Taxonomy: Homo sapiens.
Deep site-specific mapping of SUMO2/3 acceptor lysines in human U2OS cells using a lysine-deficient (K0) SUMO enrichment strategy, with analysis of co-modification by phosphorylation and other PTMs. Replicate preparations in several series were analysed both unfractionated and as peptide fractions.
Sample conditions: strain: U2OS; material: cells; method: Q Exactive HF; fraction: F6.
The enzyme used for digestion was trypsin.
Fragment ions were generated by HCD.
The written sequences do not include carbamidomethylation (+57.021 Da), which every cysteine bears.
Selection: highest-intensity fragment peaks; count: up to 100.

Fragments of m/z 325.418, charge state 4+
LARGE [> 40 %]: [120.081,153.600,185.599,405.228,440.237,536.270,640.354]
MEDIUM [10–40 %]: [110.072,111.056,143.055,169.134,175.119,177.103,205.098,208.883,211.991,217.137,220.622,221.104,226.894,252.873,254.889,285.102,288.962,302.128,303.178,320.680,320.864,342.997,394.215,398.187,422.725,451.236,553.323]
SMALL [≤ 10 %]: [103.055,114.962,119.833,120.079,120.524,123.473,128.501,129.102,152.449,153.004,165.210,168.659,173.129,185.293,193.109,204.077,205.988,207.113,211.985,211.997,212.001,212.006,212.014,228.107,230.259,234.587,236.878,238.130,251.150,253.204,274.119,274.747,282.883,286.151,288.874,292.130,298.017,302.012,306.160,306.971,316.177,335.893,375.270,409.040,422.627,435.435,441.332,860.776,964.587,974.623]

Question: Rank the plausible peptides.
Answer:
1) HM[+15.9949]IGGFSLHQR [near certain]

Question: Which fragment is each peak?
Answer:
ion	m/z
immonium F	120.081
y5	640.354
y3	440.237
immonium H	110.072
b2	285.102
y3²⁺	220.622
y5²⁺	320.680
y1	175.119
y2	303.178
b2-CH4SO	221.104
b3	398.187
y4	553.323
y7²⁺	422.725
y6²⁺	394.215
y8²⁺	451.236
b2²⁺	143.055
b4²⁺	228.107
internal GFS	292.130
internal GFS-H2O	274.119
y2-NH3	286.151

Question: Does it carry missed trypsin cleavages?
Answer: No missed cleavages.

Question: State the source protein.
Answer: Zinc finger protein 445 (ZNF445, P59923), residues 439 to 449.

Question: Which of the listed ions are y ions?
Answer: y1, y2, y3, y4, y5, y6, y7 and y8.

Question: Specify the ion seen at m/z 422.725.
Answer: Identity of m/z 422.725: y7²⁺ - the last 7 residues (GFSLHQR), charge 2+.